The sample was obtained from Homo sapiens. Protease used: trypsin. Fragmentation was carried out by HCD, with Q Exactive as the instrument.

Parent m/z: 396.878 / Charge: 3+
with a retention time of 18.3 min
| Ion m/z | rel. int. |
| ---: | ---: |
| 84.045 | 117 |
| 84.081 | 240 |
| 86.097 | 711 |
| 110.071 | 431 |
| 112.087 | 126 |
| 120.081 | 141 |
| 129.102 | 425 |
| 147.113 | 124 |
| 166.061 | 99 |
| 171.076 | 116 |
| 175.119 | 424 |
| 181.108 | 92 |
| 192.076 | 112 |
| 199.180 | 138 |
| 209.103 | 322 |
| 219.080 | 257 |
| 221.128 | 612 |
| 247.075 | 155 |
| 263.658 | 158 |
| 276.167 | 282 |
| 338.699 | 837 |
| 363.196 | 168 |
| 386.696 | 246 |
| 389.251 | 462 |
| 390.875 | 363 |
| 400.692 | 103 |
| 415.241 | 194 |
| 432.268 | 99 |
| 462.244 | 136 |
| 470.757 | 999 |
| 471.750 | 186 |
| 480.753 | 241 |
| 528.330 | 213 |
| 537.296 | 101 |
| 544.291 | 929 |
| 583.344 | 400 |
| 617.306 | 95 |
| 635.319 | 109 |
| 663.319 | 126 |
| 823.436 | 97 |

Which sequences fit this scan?
TFNRGSHLTR, probability 0.99

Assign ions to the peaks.
y8++ (470.757), y9++ (544.291), imm. L/I (86.097), a2+ (221.128), y3+ (389.251), imm. H (110.071), y1+ (175.119), precursor-H2O+++ (390.875), y2+ (276.167), y9+++ (363.196), y4++ (263.658), imm. F (120.081), y8-NH3++ (462.244), b6+ (663.319), imm. R-NH3 (112.087), b7++ (400.692)